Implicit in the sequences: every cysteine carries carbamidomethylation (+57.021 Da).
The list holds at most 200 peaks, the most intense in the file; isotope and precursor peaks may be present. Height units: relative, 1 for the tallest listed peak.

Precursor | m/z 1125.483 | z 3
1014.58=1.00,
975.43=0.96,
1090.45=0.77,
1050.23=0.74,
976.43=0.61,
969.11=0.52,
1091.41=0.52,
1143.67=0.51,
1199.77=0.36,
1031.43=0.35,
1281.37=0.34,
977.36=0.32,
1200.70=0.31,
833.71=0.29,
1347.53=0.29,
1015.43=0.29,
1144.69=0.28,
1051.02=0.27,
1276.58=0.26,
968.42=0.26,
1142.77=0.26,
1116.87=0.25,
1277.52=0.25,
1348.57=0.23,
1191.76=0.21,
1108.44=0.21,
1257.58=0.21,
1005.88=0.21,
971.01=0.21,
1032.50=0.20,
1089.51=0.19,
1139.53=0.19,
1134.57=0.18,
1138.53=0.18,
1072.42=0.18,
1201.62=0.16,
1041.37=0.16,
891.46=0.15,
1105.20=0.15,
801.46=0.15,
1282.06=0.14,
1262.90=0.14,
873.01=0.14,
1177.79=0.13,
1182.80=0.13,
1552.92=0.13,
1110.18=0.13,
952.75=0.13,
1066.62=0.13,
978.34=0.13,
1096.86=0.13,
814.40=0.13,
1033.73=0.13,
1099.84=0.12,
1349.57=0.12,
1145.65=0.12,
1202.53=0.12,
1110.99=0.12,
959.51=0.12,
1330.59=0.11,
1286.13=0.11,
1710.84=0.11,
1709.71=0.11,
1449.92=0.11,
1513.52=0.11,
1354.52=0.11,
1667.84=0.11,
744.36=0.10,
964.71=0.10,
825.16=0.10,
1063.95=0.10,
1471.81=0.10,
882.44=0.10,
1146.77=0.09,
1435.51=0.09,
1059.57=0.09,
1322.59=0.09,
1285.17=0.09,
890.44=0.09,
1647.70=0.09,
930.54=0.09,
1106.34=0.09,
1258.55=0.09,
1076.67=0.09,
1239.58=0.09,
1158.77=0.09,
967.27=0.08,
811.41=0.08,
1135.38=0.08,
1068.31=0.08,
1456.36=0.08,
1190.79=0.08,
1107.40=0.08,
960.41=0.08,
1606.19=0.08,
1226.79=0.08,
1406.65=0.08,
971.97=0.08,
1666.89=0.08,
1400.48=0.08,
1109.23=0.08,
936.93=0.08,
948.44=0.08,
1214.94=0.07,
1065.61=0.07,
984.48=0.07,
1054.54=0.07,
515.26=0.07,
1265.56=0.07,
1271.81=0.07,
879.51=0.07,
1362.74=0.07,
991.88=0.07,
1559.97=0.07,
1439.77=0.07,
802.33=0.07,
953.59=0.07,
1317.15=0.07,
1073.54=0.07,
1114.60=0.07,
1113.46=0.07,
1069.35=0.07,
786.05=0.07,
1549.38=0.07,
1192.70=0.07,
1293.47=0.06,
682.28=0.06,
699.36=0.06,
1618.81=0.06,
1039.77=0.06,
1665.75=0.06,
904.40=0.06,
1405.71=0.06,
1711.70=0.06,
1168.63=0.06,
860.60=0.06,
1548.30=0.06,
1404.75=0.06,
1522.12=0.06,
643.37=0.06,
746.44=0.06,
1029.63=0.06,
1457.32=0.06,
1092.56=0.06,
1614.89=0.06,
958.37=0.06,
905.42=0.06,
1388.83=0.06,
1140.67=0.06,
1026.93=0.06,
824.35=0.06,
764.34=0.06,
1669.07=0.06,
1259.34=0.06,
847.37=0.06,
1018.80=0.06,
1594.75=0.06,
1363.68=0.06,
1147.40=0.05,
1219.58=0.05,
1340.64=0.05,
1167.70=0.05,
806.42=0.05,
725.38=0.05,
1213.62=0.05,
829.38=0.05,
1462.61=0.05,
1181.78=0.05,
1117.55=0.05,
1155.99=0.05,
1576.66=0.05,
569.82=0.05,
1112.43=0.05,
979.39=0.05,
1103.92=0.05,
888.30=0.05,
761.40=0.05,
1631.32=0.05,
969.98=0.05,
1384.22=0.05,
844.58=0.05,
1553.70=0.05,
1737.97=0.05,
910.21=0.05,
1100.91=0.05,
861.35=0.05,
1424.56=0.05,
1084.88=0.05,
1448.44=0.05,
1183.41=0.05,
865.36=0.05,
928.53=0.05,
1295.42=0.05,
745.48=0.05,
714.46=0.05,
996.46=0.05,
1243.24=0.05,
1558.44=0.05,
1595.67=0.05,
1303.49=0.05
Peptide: DGVYTDYYIWASCDPNTNTYPNNWMSVK (0.90)
Mods: only the fixed ones
Molecular formula: C151H208N36O49S2
Calculated mass: 3373.4332 Da
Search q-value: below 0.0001
Organism: Magallana gigas
Precursor neutral mass: 3373.427 Da
Fragment annotation:
mz,ion
764.34,y6
833.71,y14++
971.01,y16++
975.43,y8
976.43,y8 M+1
1014.58,y17++
1050.23,y18++
1059.57,b18-H2O++
1072.42,b9-H2O
1073.54,b9-H2O M+1
1090.45,b9
1091.41,b9 M+1
1138.53,y9
1199.77,y20++
1239.58,y10
1276.58,b10
1277.52,b10 M+1
1281.37,y21++
1347.53,b11
1348.57,b11 M+1
1456.36,b24++
1576.66,b13-H2O
1665.75,y14
1666.89,y14 M+1
1709.71,b14
1710.84,b14 M+1

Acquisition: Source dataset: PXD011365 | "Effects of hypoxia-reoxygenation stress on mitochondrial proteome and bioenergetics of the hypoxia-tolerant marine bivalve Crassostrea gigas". Origin (species): Magallana gigas. The peptides come from proteins digested with trypsin. Expect fragment mass errors of up to 0.5 m/z.